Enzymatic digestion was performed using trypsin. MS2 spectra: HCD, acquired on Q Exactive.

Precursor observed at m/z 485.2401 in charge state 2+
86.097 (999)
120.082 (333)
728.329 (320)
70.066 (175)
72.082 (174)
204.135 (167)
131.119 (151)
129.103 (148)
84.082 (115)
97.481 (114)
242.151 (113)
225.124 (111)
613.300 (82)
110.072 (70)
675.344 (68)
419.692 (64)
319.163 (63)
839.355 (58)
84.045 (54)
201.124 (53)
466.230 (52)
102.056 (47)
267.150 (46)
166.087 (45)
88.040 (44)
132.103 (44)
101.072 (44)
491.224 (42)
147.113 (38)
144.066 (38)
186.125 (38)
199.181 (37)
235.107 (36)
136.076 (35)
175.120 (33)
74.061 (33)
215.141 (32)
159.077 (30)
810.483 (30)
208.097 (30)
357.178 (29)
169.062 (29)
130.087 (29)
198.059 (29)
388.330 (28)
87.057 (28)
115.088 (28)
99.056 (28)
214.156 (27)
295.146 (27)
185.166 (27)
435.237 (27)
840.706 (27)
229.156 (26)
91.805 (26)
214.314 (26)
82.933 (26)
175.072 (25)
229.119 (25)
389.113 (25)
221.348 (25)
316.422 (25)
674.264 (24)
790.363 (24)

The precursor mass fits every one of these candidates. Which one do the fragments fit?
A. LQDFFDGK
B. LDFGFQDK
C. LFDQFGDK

A fits best. Ion matches (b and y): 8 for A, 2 for B and 3 for C.

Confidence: very high, 99%
Assignments:
ion	m/z
y1	147.11
y2	204.14
y3	319.16
y4	466.23
y5	613.30
y6	728.33
b2	242.15
b3	357.18
y1-H2O	129.10
y1-NH3	130.09
y2-H2O	186.13
y7-NH3	839.36
y7-H2O²⁺	419.69
b2-NH3	225.12
a2	214.16
int FF-CO	267.15
int FF	295.15
Q-NH3 immonium	84.05
K-NH3 immonium	84.08
L/I immonium	86.10
D immonium	88.04
Q immonium	101.07
F immonium	120.08